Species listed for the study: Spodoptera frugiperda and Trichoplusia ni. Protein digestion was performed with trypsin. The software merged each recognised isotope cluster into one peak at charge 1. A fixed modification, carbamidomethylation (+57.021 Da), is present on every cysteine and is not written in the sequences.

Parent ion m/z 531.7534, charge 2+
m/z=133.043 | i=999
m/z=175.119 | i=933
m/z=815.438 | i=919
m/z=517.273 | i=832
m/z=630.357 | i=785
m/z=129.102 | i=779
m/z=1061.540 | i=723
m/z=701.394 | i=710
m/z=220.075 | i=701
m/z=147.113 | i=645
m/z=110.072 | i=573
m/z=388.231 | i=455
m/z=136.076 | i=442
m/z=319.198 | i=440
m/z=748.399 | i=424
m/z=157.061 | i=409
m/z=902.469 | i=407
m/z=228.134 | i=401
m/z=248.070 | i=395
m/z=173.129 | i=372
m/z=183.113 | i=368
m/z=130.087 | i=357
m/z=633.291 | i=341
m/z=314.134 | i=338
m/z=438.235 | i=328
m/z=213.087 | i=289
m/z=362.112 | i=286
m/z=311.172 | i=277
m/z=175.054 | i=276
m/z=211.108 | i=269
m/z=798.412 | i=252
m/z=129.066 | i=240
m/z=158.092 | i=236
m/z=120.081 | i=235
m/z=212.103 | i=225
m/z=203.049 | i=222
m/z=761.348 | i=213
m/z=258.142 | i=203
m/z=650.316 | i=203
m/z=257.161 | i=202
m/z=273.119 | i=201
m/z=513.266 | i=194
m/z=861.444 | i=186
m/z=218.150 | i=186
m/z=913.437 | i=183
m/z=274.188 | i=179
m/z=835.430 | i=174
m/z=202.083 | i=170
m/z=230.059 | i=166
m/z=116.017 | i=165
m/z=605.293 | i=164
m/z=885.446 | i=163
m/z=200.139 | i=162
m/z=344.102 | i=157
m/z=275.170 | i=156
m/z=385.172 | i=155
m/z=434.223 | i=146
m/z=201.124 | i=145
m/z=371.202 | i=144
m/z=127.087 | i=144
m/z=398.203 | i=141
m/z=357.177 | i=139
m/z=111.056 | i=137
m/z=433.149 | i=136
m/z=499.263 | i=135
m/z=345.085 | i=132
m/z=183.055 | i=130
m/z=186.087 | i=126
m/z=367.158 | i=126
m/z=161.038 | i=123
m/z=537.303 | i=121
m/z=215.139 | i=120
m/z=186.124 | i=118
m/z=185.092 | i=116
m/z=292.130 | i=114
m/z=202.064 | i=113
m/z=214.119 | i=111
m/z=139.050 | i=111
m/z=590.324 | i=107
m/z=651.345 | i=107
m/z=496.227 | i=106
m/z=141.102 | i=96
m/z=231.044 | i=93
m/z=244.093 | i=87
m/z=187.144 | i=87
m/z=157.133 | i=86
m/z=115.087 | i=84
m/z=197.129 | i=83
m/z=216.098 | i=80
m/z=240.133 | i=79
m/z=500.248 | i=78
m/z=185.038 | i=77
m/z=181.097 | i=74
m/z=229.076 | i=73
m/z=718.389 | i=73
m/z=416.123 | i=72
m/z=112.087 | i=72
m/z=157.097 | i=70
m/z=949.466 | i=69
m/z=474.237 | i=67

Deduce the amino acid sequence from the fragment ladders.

Given a precursor m/z of 531.7534 and a charge of 2+, the neutral mass equals 1061.492 Da.

y ions read from the C-terminal end; the starting point is water plus a proton (19.018):
y1 175.119: +156.101 = R
y2 274.188: +99.069 = V
y3 388.231: +114.043 = N
y4 517.273: +129.042 = E
y5 630.357: +113.084 = L/I
y6 701.394: +71.037 = A
y7 815.438: +114.044 = N
y8 902.469: +87.031 = S
Mass difference, last y ion to MH+: 160.03 = C(+57.02)

b series from the N-terminal end, starting value H+ (1.007):
b2 248.070: +247.063 = possibly C(+57.02) + S (order not shown)
b3 362.112: +114.042 = N
b4 433.149: +71.037 = A

The matched sequence, CSNALENVR, has a theoretical mass of 1061.492 Da. The masses do not tell L from I, so that choice is not read from the ladders.

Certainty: 0.99
Fragment assignments:
175.119  y1
274.188  y2
388.231  y3
517.273  y4
630.357  y5
701.394  y6
815.438  y7
902.469  y8
248.070  b2
362.112  b3
433.149  b4
158.092  y1-17
257.161  y2-17
371.202  y3-17
499.263  y4-18
500.248  y4-17
798.412  y7-17
885.446  y8-17
230.059  b2-18
344.102  b3-18
345.085  b3-17
416.123  b4-17
133.043  a1
220.075  a2
273.119  internal-SNA
357.177  internal-LEN
112.087  imm(R-17)